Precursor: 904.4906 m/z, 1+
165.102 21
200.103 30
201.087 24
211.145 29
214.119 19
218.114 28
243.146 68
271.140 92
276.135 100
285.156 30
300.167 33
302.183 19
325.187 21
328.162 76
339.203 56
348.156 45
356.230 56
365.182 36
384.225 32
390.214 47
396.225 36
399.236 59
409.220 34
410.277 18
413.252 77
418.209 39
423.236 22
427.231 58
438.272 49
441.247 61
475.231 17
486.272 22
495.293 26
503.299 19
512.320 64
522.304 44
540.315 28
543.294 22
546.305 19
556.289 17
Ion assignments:
  200.103 y2-H2O
  218.114 y2
  356.230 a5
  365.182 y3
  384.225 b5
  413.252 a6
  423.236 b6-H2O
  441.247 b6
  512.320 a7
  522.304 b7-H2O
  540.315 b7
Peptide matches: {"GVIGGGVFQA": "90%"}
Modifications: none; Formula: C41H65N11O12; Theoretical neutral mass: 903.4814 Da; Error: +2.1 ppm; Bonds covered: 4 of 9; Protein: Mitochondrial import inner membrane translocase subunit Tim17-B (TIMM17B, O60830); Taxon: Homo sapiens; Stretches of unproven order: G1-G5, Q9-A10

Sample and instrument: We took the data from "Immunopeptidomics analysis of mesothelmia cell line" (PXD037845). Sampled organism(s): Homo sapiens. Cryomilled cells lysed in IGEPAL buffer; HLA-I complexes captured with W6/32 antibody, eluted with 10% acetic acid, RP-HPLC fractionated into 48 fractions concatenated to 10; nanoLC C18 Orbitrap Fusion DDA, HCD, no enzyme. These peptides were analyzed without prior protease digestion. These spectra were measured on Orbitrap Fusion.